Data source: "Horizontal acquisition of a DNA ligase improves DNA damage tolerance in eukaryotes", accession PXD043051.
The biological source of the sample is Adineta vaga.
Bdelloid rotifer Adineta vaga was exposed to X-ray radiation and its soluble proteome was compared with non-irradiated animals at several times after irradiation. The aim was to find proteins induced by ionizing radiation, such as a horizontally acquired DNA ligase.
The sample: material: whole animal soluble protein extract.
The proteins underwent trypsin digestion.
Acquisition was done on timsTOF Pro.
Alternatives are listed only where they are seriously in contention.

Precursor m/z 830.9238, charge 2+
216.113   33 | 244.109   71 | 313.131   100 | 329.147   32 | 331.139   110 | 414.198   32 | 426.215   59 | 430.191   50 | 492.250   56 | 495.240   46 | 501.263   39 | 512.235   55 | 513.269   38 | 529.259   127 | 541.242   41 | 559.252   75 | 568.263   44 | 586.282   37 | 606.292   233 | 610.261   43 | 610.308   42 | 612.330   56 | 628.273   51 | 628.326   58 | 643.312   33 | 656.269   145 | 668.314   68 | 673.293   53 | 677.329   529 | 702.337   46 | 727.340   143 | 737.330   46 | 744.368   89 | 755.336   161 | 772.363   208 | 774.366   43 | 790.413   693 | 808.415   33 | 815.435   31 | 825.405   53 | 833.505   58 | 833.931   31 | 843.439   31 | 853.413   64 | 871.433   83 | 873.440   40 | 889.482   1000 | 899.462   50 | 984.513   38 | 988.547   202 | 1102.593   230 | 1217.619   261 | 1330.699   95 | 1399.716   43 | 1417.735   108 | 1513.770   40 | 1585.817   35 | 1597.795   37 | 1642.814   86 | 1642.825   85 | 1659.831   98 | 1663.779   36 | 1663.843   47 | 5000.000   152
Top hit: GWSLDNVVLANDVMK
Conf.: 0.99
Monoisotopic mass: 1659.8290 Da; Matched intensity: 72%; Bond coverage: 10 of 14; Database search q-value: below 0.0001; Measured neutral mass: 1659.833 Da
Marked peaks: 216.113 -> a2 | 244.109 -> b2 | 313.131 -> b3-H2O | 329.147 -> internal DNV | 331.139 -> b3 | 414.198 -> internal LAND | 426.215 -> b4-H2O | 430.191 -> internal SLDN | 492.250 -> y4 | 541.242 -> b5-H2O | 559.252 -> b5 | 606.292 -> y5 | 656.269 -> b6-NH3 | 673.293 -> b6 | 677.329 -> y6 | 744.368 -> a7 | 755.336 -> b7-NH3 | 772.363 -> b7 | 790.413 -> y7 | 843.439 -> a8 | 853.413 -> b8-H2O | 871.433 -> b8 | 889.482 -> y8 | 984.513 -> b9 | 988.547 -> y9 | 1102.593 -> y10 | 1217.619 -> y11 | 1330.699 -> y12 | 1399.716 -> y13-H2O | 1417.735 -> y13 | 1585.817 -> y14-H2O